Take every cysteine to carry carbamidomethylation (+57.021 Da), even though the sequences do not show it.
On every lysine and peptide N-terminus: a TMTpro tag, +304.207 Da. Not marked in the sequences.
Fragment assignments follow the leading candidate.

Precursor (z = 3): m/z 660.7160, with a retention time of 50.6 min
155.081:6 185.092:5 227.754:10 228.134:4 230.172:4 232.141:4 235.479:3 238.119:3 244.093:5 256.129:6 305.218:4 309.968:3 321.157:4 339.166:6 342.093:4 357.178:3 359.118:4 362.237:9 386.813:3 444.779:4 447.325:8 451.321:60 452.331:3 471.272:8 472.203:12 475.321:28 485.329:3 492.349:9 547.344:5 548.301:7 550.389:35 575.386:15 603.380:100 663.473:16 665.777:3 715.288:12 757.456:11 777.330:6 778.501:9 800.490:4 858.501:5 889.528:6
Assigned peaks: 451.321 (y1) | 550.389 (y2) | 663.473 (y3) | 778.501 (y4) | 362.237 (b1) | 475.321 (b2) | 603.380 (b3) | 757.456 (b5) | 858.501 (b6) | 889.528 (y5-NH3) | 444.779 (y5-H2O++) | 447.325 (a2) | 575.386 (a3) | 155.081 (PG internal) | 238.119 (PGT-H2O internal) | 244.093 (DQ internal) | 256.129 (PGT internal) | 357.178 (QDL internal) | 359.118 (DQD internal) | 472.203 (DQDL internal)
Possible sequences:
1. GLQPGTTDQDLVK [secure, 99%]
Molecular formula: C74[13C]14H148N18[15N]4O28
Precursor mass error: +3.9 ppm
Matched intensity: 75%
Bonds covered: 9 of 12
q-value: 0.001
From protein: RNA-binding motif, single-stranded-interacting protein 2 (RBMS2, Q15434)
Position in protein: 62-74
Species: Homo sapiens
Neutral mass: 1979.126 Da
Residues the ladder does not order: P4-G5, T7-Q9

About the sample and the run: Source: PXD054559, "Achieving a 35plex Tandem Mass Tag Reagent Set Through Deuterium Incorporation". Origin (species): Homo sapiens. The sample: material: cells. Digestion: trypsin. How were the ions fragmented? By HCD.